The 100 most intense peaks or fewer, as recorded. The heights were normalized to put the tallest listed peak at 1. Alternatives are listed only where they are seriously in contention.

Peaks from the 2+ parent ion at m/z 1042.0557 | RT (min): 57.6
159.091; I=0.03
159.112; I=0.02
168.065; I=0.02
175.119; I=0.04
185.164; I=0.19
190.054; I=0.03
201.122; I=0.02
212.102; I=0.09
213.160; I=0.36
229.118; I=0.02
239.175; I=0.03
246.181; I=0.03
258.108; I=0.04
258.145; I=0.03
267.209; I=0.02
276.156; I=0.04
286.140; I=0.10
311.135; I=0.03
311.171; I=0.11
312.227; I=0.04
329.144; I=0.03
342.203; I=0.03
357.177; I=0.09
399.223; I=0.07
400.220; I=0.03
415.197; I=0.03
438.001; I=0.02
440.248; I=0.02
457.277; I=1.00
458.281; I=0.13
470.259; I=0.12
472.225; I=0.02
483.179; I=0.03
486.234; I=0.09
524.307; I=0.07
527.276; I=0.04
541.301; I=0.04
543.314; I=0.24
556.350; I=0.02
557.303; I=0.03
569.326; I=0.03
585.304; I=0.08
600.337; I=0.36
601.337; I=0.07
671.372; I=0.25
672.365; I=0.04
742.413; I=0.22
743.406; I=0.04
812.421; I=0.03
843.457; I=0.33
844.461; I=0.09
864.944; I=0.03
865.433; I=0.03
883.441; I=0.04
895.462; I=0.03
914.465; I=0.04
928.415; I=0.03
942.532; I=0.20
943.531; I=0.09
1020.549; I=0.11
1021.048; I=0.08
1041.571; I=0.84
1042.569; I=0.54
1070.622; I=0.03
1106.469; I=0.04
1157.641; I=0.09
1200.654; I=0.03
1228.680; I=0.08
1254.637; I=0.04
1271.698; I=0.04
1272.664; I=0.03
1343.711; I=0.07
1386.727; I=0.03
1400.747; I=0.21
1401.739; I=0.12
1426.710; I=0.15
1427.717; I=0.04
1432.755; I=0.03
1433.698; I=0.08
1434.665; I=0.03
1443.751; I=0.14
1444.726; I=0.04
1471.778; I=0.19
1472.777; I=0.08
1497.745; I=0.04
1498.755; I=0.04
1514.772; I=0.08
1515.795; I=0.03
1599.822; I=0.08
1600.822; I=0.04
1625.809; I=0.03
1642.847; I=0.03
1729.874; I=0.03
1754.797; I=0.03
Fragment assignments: 185.164 [a(2)+]; 201.122 [internal-VT]; 212.102 [internal-GPG]; 213.160 [b(2)+]; 229.118 [internal-VE]; 258.108 [internal-EGA]; 258.145 [y(2)-H2O+]; 276.156 [y(2)+]; 286.140 [internal-VEG]; 312.227 [b(3)+]; 329.144 [internal-EGAA]; 342.203 [internal-LVE]; 357.177 [internal-VEGA]; 399.223 [internal-LVEG]; 543.314 [y(5)+]; 569.326 [b(6)+]; 600.337 [y(6)+]; 601.337 [y(6)+ isotope]; 671.372 [y(7)+]; 742.413 [y(8)+]; 812.421 [b(9)+]; 843.457 [y(9)+]; 844.461 [y(9)+ isotope]; 865.433 [b(10)-H2O+]; 883.441 [b(10)+]; 895.462 [b(20)-H2O++]; 942.532 [y(10)+]; 943.531 [y(10)+ isotope]; 1200.654 [y(12)+]; 1271.698 [y(13)+]; 1386.727 [y(14)+]; 1426.710 [y(15)-NH3+]; 1427.717 [y(15)-NH3+ isotope]; 1443.751 [y(15)+]; 1497.745 [y(16)-NH3+]; 1498.755 [y(16)-NH3+ isotope]; 1514.772 [y(16)+]; 1625.809 [y(18)-NH3+]; 1642.847 [y(18)+]
Call: VLVEGAAGDASK[Carbamyl]VTAAGPGLEK 90%
Mods: carbamylation on K12 | Precursor error: +0.6 ppm | Taxon: Dreissena polymorpha | Observed mass: 2082.097 Da | Stretches of unproven order: V1-L2, G5-A6, S11-K12, P18-L20, E21-K22

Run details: This one is from Dreissena polymorpha. Digestion: trypsin. Mass spectrometer: Q Exactive.